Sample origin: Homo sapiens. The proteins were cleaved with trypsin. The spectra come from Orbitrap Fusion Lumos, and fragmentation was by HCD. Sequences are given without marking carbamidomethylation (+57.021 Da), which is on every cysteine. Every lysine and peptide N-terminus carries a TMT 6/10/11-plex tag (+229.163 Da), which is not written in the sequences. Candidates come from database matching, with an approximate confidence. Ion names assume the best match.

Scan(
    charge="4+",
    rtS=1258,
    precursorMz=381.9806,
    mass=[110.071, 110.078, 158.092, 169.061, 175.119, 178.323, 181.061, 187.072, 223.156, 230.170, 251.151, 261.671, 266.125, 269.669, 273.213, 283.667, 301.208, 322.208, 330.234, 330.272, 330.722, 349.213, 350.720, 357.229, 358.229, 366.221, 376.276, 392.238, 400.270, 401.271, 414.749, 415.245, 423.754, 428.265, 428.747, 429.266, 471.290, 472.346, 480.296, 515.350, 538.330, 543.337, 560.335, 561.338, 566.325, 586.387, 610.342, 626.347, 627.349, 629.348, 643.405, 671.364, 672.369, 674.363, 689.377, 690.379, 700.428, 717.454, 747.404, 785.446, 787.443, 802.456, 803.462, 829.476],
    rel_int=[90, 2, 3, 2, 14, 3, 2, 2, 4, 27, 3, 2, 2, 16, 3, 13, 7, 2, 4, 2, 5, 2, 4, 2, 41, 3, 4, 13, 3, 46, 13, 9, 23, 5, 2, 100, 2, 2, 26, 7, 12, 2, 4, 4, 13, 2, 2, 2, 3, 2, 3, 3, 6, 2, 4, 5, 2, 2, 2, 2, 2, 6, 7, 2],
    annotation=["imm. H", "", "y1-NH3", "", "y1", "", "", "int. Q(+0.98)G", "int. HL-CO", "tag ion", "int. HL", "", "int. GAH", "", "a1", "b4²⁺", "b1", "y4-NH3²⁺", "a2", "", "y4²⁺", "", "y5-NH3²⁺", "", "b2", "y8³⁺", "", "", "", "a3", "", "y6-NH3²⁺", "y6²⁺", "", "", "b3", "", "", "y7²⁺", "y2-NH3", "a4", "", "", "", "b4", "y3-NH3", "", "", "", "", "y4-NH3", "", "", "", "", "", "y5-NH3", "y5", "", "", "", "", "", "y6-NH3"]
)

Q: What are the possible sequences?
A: AGAHLQ(+0.98)GGAKR
P(correct): 98%